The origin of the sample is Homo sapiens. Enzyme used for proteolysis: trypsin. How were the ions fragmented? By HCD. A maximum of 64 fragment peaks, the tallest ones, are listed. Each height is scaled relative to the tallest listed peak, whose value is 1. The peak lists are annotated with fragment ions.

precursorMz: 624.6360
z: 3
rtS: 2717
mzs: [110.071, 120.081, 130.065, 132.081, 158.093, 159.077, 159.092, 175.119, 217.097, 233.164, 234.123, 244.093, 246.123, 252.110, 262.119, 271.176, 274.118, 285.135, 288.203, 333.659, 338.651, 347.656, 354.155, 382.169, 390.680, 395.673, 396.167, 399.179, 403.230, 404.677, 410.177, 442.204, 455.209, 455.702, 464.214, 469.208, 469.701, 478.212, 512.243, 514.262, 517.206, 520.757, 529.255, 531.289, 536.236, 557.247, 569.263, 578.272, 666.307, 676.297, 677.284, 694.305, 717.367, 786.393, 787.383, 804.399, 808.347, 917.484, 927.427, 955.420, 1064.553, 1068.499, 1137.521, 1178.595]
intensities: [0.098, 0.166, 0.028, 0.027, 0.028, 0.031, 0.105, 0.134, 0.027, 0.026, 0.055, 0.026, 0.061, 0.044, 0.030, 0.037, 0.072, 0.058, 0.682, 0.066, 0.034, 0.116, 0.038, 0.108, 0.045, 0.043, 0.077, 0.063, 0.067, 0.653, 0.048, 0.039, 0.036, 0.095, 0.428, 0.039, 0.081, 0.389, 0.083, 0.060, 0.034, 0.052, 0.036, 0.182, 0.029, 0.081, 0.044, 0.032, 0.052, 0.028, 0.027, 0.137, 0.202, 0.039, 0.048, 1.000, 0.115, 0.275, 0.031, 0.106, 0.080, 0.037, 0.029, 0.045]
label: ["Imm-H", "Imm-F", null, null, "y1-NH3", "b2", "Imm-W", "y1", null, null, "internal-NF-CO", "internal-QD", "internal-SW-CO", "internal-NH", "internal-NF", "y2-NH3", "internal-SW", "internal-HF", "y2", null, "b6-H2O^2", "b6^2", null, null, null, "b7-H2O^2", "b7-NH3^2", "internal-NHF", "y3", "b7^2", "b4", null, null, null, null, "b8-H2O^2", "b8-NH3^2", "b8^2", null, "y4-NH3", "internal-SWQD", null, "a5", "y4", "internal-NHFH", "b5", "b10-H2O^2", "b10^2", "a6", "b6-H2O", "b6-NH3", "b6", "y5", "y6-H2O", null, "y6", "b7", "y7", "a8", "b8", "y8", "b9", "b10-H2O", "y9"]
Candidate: TGNHFHNFISWQDLR, very high, 99%
Modified residues: none
Molecular formula: C85H118N26O23
Precursor error: -0.1 ppm
Share of listed intensity explained: 84%
Backbone bonds with an ion: 12 of 14
Measured neutral mass: 1870.886 Da
Stretches of unproven order: T1-G2, N3-H4